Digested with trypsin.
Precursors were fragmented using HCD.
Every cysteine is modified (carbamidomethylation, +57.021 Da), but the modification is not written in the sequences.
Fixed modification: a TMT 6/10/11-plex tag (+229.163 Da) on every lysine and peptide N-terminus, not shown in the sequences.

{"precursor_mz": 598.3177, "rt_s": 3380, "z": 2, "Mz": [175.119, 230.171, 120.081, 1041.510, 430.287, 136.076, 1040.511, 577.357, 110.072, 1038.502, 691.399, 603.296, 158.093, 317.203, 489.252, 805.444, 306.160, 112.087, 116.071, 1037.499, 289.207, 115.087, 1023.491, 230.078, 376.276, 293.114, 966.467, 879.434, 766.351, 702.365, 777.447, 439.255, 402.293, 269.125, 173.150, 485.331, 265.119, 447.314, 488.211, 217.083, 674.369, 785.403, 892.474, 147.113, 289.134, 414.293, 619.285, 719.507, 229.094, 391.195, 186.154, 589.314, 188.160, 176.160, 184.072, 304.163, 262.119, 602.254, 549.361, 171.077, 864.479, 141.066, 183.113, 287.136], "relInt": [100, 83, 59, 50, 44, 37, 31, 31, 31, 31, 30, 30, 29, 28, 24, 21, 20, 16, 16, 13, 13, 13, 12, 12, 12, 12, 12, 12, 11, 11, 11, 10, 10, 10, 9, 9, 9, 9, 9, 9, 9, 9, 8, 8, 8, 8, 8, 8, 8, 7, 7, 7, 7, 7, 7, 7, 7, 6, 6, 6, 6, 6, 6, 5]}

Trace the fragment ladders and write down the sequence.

For the precursor at m/z 598.3177 in charge state 2+, the neutral mass is 1194.621 Da.

Take water plus a proton (19.018) as the start and read the y series from the C-terminus:
y1 175.119: +156.101 = R
y2 304.163: +129.044 = E
y3 391.195: +87.032 = S
y5 619.285: +228.090 = possibly M + P, or N + N (order not shown)
y6 766.351: +147.066 = F
y7 879.434: +113.083 = L/I
Last y -> MH+ (whole peptide): 316.19 = S with the terminal +229.16

Start at 1.007 (a proton) and follow the b series from the N-terminus:
b1 317.203: +316.196 = S with the terminal +229.16
b2 430.287: +113.084 = L/I
b3 577.357: +147.070 = F
b4 691.399: +114.042 = N
b5 805.444: +114.045 = N
b6 892.474: +87.030 = S
Step from the final b ion to the whole peptide (MH+ - H2O): 285.14 = possibly E + R, or V + W (order not shown)

The matching sequence is SLFNNSER, which has a calculated mass of 1194.620 Da. The steps do not tell L from I, so the letters chosen there are not shown by the ladders.

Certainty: 99%
What each peak is:
112.087 imm(R-NH3)
120.081 imm(F)
158.093 y1-NH3
175.119 y1
217.083 internal SE
229.094 internal NN
230.171 intact tag
262.119 internal FN
287.136 y2-NH3
289.207 a1
304.163 y2
317.203 b1
391.195 y3
402.293 a2
430.287 b2
488.211 y4-NH3
549.361 a3
577.357 b3
589.314 p-H2O++
602.254 y5-NH3
619.285 y5
674.369 b4-NH3
691.399 b4
766.351 y6
777.447 a5
805.444 b5
864.479 a6
879.434 y7
892.474 b6